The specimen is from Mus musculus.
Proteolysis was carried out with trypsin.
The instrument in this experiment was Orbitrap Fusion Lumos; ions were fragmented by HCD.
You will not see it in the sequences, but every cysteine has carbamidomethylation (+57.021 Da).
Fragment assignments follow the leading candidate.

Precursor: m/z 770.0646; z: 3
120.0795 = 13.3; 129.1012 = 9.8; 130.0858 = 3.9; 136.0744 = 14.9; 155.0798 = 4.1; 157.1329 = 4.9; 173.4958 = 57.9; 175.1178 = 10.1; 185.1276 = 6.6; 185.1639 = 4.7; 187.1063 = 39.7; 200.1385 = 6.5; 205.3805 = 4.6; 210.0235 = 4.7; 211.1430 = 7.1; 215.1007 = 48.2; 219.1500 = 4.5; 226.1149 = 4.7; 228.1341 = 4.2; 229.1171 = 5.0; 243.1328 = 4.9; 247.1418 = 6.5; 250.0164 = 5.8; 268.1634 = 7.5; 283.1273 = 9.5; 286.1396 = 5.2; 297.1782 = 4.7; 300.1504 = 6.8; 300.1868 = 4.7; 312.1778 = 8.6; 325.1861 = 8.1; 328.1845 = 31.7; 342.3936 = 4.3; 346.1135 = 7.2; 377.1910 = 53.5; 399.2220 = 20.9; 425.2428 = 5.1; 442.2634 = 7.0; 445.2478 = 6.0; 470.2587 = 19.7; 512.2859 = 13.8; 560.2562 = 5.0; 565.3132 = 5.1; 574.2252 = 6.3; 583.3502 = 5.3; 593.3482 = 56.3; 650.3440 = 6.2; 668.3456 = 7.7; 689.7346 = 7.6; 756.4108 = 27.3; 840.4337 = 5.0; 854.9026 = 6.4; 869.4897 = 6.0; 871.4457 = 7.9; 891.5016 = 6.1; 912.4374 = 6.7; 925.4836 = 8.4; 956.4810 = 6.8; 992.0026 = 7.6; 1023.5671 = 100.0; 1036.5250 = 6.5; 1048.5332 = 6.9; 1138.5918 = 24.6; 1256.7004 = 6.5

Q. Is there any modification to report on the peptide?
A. No modification to report.

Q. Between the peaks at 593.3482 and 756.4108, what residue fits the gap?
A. A residue mass of 163.0633, that of tyrosine (Y), matches the observed gap of 163.0626.

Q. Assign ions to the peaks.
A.
immonium Y: 136.07
int(PG): 155.08
int(LA-28): 157.13
y1: 175.12
int(LA): 185.13
a2: 187.11
int(NI-28): 200.14
b2: 215.10
int(NI): 228.13
int(ID): 229.12
int(LE): 243.13
int(PGL): 268.16
y5^2+: 297.18
a3: 300.19
y2: 312.18
b3: 328.18
int(CAN): 346.11
b4: 399.22
a5: 442.26
b5: 470.26
y9^2+: 512.29
y5: 593.35
y6: 756.41
y15-17^2+: 854.90
y7: 869.49
y9: 1023.57
y10: 1138.59

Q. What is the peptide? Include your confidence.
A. DVLAALECANIDPGLYPAIHR
Estimated probability: 99%

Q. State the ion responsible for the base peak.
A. Peak at m/z 1023.5671, assigned y9: the last 9 residues (PGLYPAIHR), charge 1+.

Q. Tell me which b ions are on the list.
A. b2, b3, b4 and b5.

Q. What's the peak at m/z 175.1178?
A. m/z 175.1178: y1, the last residue (R), charge 1+.